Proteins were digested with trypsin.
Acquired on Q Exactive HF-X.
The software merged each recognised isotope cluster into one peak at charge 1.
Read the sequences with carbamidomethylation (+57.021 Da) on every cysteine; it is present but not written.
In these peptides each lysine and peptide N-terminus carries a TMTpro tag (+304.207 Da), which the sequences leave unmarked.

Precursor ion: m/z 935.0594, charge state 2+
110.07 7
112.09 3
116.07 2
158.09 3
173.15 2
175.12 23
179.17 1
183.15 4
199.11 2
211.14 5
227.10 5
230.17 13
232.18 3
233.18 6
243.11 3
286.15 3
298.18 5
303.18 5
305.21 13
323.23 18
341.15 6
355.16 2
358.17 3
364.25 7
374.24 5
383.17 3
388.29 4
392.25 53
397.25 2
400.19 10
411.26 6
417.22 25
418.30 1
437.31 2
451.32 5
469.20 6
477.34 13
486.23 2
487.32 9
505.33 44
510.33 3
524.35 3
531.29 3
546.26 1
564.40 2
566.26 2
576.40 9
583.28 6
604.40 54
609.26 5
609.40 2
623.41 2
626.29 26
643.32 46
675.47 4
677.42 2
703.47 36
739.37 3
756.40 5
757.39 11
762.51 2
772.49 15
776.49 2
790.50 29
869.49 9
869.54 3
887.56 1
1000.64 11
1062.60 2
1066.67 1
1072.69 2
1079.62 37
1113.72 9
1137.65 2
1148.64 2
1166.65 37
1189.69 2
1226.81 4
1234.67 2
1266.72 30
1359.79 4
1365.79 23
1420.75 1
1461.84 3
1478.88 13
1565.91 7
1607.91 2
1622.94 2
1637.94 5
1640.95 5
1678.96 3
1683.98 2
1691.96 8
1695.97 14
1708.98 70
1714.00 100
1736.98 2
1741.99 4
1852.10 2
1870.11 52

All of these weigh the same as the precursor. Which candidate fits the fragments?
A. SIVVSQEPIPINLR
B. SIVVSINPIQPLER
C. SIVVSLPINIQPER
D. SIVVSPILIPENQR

D; SIVVSPILIPENQR.

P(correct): 99%
Fragment matches:
112.09: immonium R-NH3
158.09: y1-NH3
175.12: y1
183.15: internal PI-CO
199.11: internal PE-CO
211.14: internal PI
227.10: internal PE
243.11: internal NQ
286.15: y2-NH3
298.18: internal SPI
303.18: y2
305.21: intact tag
341.15: internal PEN
364.25: a1
392.25: b1
397.25: internal VSPI
400.19: y3-NH3
411.26: internal SPIL
417.22: y3
437.31: internal PILI
469.20: internal PENQ
477.34: a2
487.32: b2-H2O
505.33: b2
546.26: y4
576.40: a3
604.40: b3
626.29: y5-NH3
643.32: y5
675.47: a4
703.47: b4
739.37: y6-NH3
756.40: y6
762.51: a5
772.49: b5-H2O
790.50: b5
869.49: y7
869.54: b6-H2O
887.56: b6
1000.64: b7
1062.60: y9-NH3
1079.62: y9
1113.72: b8
1148.64: y10-H2O
1166.65: y10
1226.81: b9